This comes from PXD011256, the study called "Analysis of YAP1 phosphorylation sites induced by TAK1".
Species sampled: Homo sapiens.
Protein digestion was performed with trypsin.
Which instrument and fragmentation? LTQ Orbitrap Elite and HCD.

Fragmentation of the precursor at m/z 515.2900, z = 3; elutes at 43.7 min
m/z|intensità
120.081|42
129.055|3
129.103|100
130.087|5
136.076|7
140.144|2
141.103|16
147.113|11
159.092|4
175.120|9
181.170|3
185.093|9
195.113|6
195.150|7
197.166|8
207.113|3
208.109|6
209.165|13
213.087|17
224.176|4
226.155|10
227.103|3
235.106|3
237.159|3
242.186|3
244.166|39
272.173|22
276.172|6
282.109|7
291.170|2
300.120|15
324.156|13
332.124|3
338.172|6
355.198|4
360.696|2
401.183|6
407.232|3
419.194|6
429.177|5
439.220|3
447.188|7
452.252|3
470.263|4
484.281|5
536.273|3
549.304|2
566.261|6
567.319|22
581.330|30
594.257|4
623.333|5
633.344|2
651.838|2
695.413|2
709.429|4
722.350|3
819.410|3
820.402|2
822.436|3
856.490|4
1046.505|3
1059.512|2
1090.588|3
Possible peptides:
  KLPDSFFK(me)PPEPK (medium)
Ion assignments: [(120.081, "immonium F"), (129.103, "y1-H2O"), (130.087, "y1-NH3"), (147.113, "y1"), (224.176, "b2-H2O"), (226.155, "y2-H2O"), (242.186, "b2"), (244.166, "y2"), (282.109, "int. PDS-H2O"), (300.120, "int. PDS"), (324.156, "int. PPE"), (355.198, "y3-H2O"), (447.188, "int. PDSF"), (452.252, "y4-H2O"), (470.263, "y4"), (549.304, "y5-H2O"), (567.319, "y5"), (594.257, "int. PDSFF"), (651.838, "y11(2+)"), (709.429, "y6"), (856.490, "y7"), (1090.588, "y9")]